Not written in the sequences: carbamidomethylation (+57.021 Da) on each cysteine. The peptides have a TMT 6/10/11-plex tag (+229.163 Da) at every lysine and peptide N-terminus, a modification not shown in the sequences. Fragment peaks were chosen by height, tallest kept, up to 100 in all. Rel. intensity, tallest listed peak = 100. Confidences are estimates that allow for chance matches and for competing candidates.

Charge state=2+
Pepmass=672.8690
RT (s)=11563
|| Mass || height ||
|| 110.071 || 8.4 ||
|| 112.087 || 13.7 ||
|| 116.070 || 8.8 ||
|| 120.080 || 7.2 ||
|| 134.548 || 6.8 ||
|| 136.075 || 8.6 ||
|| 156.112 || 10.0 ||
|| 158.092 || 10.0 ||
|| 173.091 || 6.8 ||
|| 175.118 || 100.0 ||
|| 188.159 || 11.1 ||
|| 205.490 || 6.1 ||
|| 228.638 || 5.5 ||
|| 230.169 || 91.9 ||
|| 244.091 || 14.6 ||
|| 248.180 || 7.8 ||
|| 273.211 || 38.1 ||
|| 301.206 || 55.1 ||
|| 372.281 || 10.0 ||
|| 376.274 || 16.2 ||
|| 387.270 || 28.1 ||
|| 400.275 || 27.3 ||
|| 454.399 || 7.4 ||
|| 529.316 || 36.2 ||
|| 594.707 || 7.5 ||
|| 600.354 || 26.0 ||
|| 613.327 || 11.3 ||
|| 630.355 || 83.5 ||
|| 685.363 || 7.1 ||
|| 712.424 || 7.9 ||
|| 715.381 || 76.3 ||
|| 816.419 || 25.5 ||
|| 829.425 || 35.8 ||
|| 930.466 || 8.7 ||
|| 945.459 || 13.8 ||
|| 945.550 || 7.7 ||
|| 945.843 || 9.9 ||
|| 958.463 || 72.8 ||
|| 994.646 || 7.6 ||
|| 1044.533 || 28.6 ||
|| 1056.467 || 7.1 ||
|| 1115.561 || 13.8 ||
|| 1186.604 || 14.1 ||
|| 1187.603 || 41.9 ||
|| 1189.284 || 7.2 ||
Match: AVEADNEVLR (confidence 99%)
PTMs: only the fixed ones; Theoretical neutral mass: 1343.7248 Da; Mass error: -1.0 ppm; Share of listed intensity explained: 77%; Cleavages seen: 8 of 9; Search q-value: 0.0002; Source protein: Uncharacterized protein (CHLRE_12g511000v5, A8IKR6); Residues: 174-183; Species: Chlamydomonas reinhardtii; Observed mass: 1343.723 Da; Residues whose order the peaks leave open: V8-L9
Annotation:
m/z 175.118: y1
m/z 230.169: cleaved tag
m/z 630.355: y5
m/z 715.381: b5
m/z 958.463: b7
m/z 301.206: b1
m/z 273.211: a1
m/z 529.316: b3
m/z 829.425: b6
m/z 1044.533: y9
m/z 387.270: y3
m/z 400.275: b2
m/z 600.354: b4
m/z 816.419: y7
m/z 244.091: int. NE
m/z 945.459: y8
m/z 112.087: imm. R-NH3
m/z 613.327: y5-NH3
m/z 158.092: y1-NH3
m/z 372.281: a2
m/z 930.466: a7

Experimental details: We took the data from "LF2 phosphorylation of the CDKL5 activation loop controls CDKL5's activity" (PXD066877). The specimen is from Chlamydomonas reinhardtii. Recorded for this sample: method: TMT 6-plex, Q Exactive Plus. Proteins were digested with trypsin. Ions fragmented via HCD.